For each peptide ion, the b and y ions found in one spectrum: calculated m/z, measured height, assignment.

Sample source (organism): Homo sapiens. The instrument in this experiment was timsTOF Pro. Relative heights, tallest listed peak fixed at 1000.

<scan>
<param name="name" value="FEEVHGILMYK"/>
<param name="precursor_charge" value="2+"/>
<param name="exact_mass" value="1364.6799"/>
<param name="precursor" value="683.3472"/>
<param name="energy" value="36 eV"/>
<m_z>277.118 310.176 406.161 441.217 505.229 642.288 667.385 699.310 724.406 812.394 861.465 925.478 960.534 1056.518 1089.576 1218.619 1219.582</m_z>
<intensity>716 685 790 475 1000 543 543 210 241 642 580 784 543 580 605 315 389</intensity>
<annotation>"b2" "y2" "b3" "y3" "b4" "b5" "y5" "b6" "y6" "b7" "y7" "b8" "y8" "b9" "y9" "y10" "b10"</annotation>
</scan>

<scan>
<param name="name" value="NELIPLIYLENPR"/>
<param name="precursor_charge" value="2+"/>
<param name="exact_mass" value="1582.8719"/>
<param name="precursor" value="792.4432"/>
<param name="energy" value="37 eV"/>
<m_z>244.093 357.177 386.215 470.261 515.257 567.314 680.398 791.405 904.489 956.545 1017.573 1114.625 1227.710</m_z>
<intensity>455 1000 483 493 360 507 194 483 280 299 161 858 246</intensity>
<annotation>"b2" "b3" "y3" "b4" "y4" "b5" "b6" "y6" "y7" "b8" "y8" "y9" "y10"</annotation>
</scan>

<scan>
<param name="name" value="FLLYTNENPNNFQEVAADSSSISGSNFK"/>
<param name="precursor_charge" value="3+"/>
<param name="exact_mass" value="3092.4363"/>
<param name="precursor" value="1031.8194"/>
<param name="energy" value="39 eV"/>
<m_z>495.256 552.278 564.762 639.310 685.333 752.394 752.398 813.884 839.426 926.458 995.483 1013.490 1049.987 1107.009 1128.517 1199.554 1270.591</m_z>
<intensity>413 380 711 1000 926 620 347 678 405 859 248 579 834 669 455 388 190</intensity>
<annotation>"y4" "y5" "y11(2+)" "y6" "y14(2+)" "y7" "b6" "y16(2+)" "y8" "y9" "b8" "y10" "y20(2+)" "y21(2+)" "y11" "y12" "y13"</annotation>
</scan>

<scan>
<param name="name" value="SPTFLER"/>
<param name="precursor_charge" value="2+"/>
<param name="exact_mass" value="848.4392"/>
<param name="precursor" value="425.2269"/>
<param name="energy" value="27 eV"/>
<m_z>304.162 417.246 433.208 564.314 665.362 675.335 762.414</m_z>
<intensity>340 226 371 280 1000 333 277</intensity>
<annotation>"y2" "y3" "b4" "y4" "y5" "b6" "y6"</annotation>
</scan>

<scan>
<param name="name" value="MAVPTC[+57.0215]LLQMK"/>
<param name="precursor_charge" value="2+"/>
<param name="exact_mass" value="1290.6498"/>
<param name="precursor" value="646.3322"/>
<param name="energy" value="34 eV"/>
<m_z>302.153 406.212 519.296 632.380 792.411 886.453 893.458 990.511</m_z>
<intensity>517 137 275 720 374 423 769 1000</intensity>
<annotation>"b3" "y3" "y4" "y5" "y6" "b8" "y7" "y8"</annotation>
</scan>

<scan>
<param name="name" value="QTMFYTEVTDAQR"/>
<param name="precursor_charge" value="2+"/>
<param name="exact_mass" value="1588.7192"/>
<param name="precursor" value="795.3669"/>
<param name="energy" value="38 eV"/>
<m_z>303.178 361.154 374.215 590.289 671.286 689.358 818.400 919.448 1082.511 1229.580 1360.620</m_z>
<intensity>572 382 737 1000 349 750 204 447 921 290 460</intensity>
<annotation>"y2" "b3" "y3" "y5" "b5" "y6" "y7" "y8" "y9" "y10" "y11"</annotation>
</scan>

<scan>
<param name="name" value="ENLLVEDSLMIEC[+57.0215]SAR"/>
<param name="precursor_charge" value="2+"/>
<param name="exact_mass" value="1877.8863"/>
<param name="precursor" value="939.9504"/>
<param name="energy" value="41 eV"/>
<m_z>470.261 569.329 622.261 698.372 735.345 866.386 979.470 1013.515 1066.502 1181.529 1310.572 1386.682 1522.724</m_z>
<intensity>621 704 639 759 667 593 935 1000 306 417 722 426 204</intensity>
<annotation>"b4" "b5" "y5" "b6" "y6" "y7" "y8" "b9" "y9" "y10" "y11" "b12" "y13"</annotation>
</scan>

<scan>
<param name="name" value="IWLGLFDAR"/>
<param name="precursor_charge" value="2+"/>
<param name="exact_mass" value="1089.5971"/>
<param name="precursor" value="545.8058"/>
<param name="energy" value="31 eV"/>
<m_z>246.156 508.251 621.336 678.357 791.441 977.520</m_z>
<intensity>460 287 356 552 1000 632</intensity>
<annotation>"y2" "y4" "y5" "y6" "y7" "y8"</annotation>
</scan>

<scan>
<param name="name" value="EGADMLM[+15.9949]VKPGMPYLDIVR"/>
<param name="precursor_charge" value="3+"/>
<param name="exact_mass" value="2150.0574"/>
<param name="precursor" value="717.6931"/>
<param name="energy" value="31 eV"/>
<m_z>438.253 502.298 504.176 615.382 617.260 875.499 947.485 983.004 1063.560 1160.613</m_z>
<intensity>1000 676 489 698 468 381 734 590 453 338</intensity>
<annotation>"y7(2+)" "y4" "b5" "y5" "b6" "y7" "y16(2+)" "y17(2+)" "y9" "y10"</annotation>
</scan>